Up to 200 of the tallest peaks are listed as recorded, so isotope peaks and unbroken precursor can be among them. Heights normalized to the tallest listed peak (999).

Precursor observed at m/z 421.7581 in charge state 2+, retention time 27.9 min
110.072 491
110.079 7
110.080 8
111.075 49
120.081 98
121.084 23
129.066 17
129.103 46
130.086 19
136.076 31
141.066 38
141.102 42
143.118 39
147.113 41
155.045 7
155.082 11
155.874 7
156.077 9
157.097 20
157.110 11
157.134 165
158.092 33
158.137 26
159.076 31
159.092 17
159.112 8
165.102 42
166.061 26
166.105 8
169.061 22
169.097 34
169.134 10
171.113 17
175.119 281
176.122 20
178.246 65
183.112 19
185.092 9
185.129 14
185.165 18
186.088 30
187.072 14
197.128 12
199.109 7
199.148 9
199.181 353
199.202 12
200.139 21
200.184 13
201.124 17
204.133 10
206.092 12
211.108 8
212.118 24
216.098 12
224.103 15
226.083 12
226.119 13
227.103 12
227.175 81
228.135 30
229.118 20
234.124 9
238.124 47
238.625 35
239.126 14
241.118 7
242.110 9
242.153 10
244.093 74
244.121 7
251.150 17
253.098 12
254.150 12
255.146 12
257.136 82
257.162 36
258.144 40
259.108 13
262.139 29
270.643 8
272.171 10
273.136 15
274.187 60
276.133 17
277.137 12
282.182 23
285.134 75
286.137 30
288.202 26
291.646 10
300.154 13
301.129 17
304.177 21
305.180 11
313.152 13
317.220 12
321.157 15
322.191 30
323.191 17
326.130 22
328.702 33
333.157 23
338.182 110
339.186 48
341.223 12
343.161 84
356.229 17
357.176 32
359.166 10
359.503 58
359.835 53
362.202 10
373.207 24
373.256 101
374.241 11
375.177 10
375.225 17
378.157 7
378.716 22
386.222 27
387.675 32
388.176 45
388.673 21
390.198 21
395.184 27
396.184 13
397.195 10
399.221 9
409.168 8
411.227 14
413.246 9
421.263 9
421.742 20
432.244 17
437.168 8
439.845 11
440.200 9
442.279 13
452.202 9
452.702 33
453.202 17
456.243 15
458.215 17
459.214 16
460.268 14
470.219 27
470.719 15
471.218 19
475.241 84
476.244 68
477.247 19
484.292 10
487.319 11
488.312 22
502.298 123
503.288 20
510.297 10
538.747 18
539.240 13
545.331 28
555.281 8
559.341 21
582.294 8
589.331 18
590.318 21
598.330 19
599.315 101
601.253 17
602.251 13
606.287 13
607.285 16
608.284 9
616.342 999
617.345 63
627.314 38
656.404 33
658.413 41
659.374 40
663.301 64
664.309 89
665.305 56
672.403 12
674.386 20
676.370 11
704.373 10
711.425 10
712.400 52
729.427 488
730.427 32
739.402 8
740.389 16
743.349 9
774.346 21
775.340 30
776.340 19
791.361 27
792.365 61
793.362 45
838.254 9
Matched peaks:
| m/z | ion |
|---|---|
| 157.110 | y1-H2O |
| 158.092 | y1-NH3 |
| 175.119 | y1 |
| 176.122 | y1 13C |
| 199.181 | a2 |
| 200.139 | internal LN-CO |
| 200.184 | a2 13C |
| 201.124 | internal EV-CO |
| 211.108 | internal EV-H2O |
| 216.098 | internal NE-CO |
| 226.083 | internal NE-H2O |
| 227.175 | b2 |
| 228.135 | internal LN |
| 229.118 | internal EV |
| 244.093 | internal NE |
| 257.162 | y2-NH3 |
| 274.187 | y2 |
| 343.161 | internal NEV |
| 356.229 | y3-NH3 |
| 357.176 | internal LNE |
| 373.256 | y3 |
| 413.246 | precursor-NH3²⁺ |
| 456.243 | internal LNEV |
| 484.292 | y4-H2O |
| 502.298 | y4 |
| 598.330 | y5-H2O |
| 599.315 | y5-NH3 |
| 616.342 | y5 |
| 617.345 | y5 13C |
| 712.400 | y6-NH3 |
| 729.427 | y6 |
| 730.427 | y6 13C |
Leading candidate: ILNEVVR (almost certain, 99%)
Monoisotopic mass: 841.5022 Da
Bonds covered: 6 of 6
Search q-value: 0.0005
Precursor neutral mass: 841.502 Da
Order taken from the database: none
Probably mixed in: AIHFQGMHYR [z=3] - b2 185.129, y2 338.182, y3 475.241, y4 606.287, y5 663.301, y6 791.361

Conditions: Sample: Moorella thermoacetica ATCC 39073. The peptides come from proteins digested with trypsin. Which instrument and fragmentation? Orbitrap Fusion Lumos and HCD.